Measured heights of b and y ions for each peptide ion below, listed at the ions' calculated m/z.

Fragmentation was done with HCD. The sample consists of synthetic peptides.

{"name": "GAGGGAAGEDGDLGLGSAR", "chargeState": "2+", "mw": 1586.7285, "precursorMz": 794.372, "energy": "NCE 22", "mz": [175.119, 186.087, 246.156, 300.130, 333.188, 371.167, 390.210, 442.204, 499.226, 503.294, 560.315, 609.291, 628.269, 644.810, 673.399, 701.831, 730.342, 743.295, 765.861, 845.448, 1028.428, 1089.517, 1146.539, 1198.533, 1217.576, 1288.613], "intensity": [85, 48, 109, 84, 86, 317, 314, 413, 91, 95, 388, 77, 173, 99, 92, 220, 741, 139, 109, 299, 176, 194, 999, 144, 616, 110], "ion": ["y1", "b3", "y2", "b5", "y3", "b6", "y4", "b7", "b8", "y5", "y6", "y13^2+", "b9", "y14^2+", "y7", "y16^2+", "y17^2+", "b10", "y18^2+", "y9", "b13", "y11", "y12", "b15", "y13", "y14"]}

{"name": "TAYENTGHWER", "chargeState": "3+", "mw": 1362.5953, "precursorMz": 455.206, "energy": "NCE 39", "mz": [173.092, 175.119, 304.162, 314.154, 336.155, 342.664, 393.188, 450.210, 490.241, 514.731, 596.263, 627.300, 684.321, 785.369, 899.412, 1028.454], "intensity": [478, 999, 320, 244, 35, 141, 114, 101, 694, 61, 76, 336, 622, 345, 475, 268], "ion": ["b2", "y1", "y2", "y4^2+", "b3", "y5^2+", "y6^2+", "y7^2+", "y3", "y8^2+", "y9^2+", "y4", "y5", "y6", "y7", "y8"]}

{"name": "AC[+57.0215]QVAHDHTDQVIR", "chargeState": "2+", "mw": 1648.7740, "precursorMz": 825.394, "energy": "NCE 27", "mz": [175.119, 360.134, 459.202, 515.330, 560.778, 596.297, 667.298, 709.860, 782.325, 868.464, 983.490, 1120.549, 1135.458, 1191.587], "intensity": [261, 679, 215, 806, 331, 210, 175, 277, 346, 594, 867, 999, 266, 769], "ion": ["y1", "b3", "b4", "y4", "y9^2+", "y10^2+", "b6", "y12^2+", "b7", "y7", "y8", "y9", "b10", "y10"]}

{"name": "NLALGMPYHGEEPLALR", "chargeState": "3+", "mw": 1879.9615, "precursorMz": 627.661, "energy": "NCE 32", "mz": [175.119, 228.134, 288.203, 299.171, 359.240, 412.255, 511.275, 569.377, 592.807, 641.333, 698.420, 706.853, 735.364, 791.906, 797.390, 827.424, 884.484, 1021.543, 1184.606, 1281.659], "intensity": [74, 579, 24, 380, 22, 14, 468, 178, 57, 999, 79, 119, 431, 464, 8, 726, 552, 201, 84, 216], "ion": ["y1", "b2", "y2", "b3", "y3", "b4", "y9^2+", "y5", "y10^2+", "y11^2+", "y6", "y12^2+", "y13^2+", "y14^2+", "b15^2+", "y15^2+", "y8", "y9", "y10", "y11"]}

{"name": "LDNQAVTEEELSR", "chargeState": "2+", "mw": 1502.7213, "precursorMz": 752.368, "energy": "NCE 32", "mz": [175.119, 229.118, 262.151, 343.161, 375.235, 432.209, 471.220, 504.278, 542.257, 581.291, 633.320, 638.312, 641.325, 742.373, 762.363, 863.411, 962.479, 1033.516, 1161.575, 1242.585, 1275.618, 1390.645], "intensity": [61, 130, 86, 114, 97, 6, 99, 120, 137, 5, 187, 3, 25, 4, 191, 999, 718, 578, 79, 2, 37, 36], "ion": ["y1", "b2", "y2", "b3", "y3", "y7^2+", "b4", "y4", "b5", "y10^2+", "y5", "y11^2+", "b6", "b7", "y6", "y7", "y8", "y9", "y10", "b11", "y11", "y12"]}

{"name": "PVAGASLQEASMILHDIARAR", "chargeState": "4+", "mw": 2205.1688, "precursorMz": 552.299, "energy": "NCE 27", "mz": [175.119, 197.128, 268.166, 325.187, 396.224, 428.240, 451.919, 476.278, 483.256, 494.933, 532.820, 537.619, 596.340, 598.340, 641.856, 647.011, 670.690, 677.375, 724.399, 741.896, 805.925, 853.441], "intensity": [101, 293, 139, 130, 161, 153, 104, 224, 384, 71, 403, 89, 162, 230, 999, 106, 378, 840, 173, 944, 400, 105], "ion": ["y1", "b2", "b3", "b4", "b5", "y11^3+", "y12^3+", "y8^2+", "b6", "y13^3+", "y9^2+", "y14^3+", "b7", "y10^2+", "y11^2+", "y18^3+", "y19^3+", "y12^2+", "b8", "y13^2+", "y14^2+", "b9"]}